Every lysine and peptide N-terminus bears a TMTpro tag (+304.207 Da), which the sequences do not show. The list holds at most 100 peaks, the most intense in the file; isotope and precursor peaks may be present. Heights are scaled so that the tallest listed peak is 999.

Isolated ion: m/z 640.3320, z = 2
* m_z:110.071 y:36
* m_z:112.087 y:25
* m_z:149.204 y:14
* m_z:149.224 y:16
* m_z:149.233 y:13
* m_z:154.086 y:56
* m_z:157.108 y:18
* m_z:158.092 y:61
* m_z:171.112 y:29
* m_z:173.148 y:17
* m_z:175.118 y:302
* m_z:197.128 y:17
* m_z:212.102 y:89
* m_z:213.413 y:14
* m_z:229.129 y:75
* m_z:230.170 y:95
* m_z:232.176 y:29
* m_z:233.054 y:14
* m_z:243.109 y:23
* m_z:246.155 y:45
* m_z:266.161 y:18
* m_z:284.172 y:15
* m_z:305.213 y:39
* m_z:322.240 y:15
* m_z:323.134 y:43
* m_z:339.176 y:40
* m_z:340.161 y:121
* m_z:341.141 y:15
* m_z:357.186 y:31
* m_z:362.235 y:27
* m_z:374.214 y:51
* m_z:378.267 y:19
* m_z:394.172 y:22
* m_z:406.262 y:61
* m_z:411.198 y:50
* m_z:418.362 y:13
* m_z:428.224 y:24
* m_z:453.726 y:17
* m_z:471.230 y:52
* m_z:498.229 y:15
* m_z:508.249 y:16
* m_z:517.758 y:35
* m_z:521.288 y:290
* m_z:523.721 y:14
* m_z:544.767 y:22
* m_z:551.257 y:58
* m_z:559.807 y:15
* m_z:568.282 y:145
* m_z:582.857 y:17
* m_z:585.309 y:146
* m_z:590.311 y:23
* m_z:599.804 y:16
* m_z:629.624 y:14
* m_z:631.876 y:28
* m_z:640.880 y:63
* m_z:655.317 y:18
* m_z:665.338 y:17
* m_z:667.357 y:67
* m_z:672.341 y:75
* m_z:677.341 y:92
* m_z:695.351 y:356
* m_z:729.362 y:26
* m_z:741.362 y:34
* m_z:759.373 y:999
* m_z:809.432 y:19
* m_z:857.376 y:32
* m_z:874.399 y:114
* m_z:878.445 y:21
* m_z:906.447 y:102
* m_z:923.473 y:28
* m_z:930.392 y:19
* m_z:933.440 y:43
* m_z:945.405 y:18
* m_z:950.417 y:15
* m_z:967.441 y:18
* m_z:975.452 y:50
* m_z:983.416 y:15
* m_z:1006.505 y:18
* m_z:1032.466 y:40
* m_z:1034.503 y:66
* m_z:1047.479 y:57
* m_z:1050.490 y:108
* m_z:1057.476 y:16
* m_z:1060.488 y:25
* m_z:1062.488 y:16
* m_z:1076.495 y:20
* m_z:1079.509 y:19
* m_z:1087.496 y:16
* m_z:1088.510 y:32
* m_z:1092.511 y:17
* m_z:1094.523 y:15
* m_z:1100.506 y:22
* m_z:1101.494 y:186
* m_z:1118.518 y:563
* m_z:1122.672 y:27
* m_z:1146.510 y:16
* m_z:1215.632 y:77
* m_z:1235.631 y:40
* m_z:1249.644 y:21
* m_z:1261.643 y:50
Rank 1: TDSSPNQAR
Conf.: confident
Next best: none found
Modified residues: only the fixed ones | Elemental formula: C45[13C]7H87N15[15N]2O20 | Calculated mass: 1278.6489 Da | Mass error: +0.4 ppm | Backbone bonds with an ion: 7 of 8 | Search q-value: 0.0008 | Organism: Mus musculus | Order taken from the database: P5-N6
Assigned peaks: imm(R-NH3) (112.087); y1-H2O (157.108); y1-NH3 (158.092); y1 (175.118); PN internal (212.102); y2-NH3 (229.129); NQ internal (243.109); y2 (246.155); intact tag (305.213); PNQ internal (340.161); y3-NH3 (357.186); y3 (374.214); a1 (378.267); b1 (406.262); PNQA internal (411.198); y4-NH3 (471.230); b2 (521.288); y5-NH3 (568.282); y5 (585.309); b3-H2O (590.311); y6-NH3 (655.317); a4 (667.357); y6 (672.341); b4-H2O (677.341); b4 (695.351); y7-H2O (741.362); y7 (759.373); y8-NH3 (857.376); y8 (874.399); b6 (906.447); a7 (1006.505); b7 (1034.503); b8-NH3 (1088.510)

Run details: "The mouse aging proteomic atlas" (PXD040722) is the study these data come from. Source organism: Mus musculus. Sample conditions: strain: C57BL/6J; genotype: wild type; mixed in run: ages 6, 15, 24 and 30 months. The peptides come from proteins digested with trypsin. The instrument used was Orbitrap Fusion Lumos.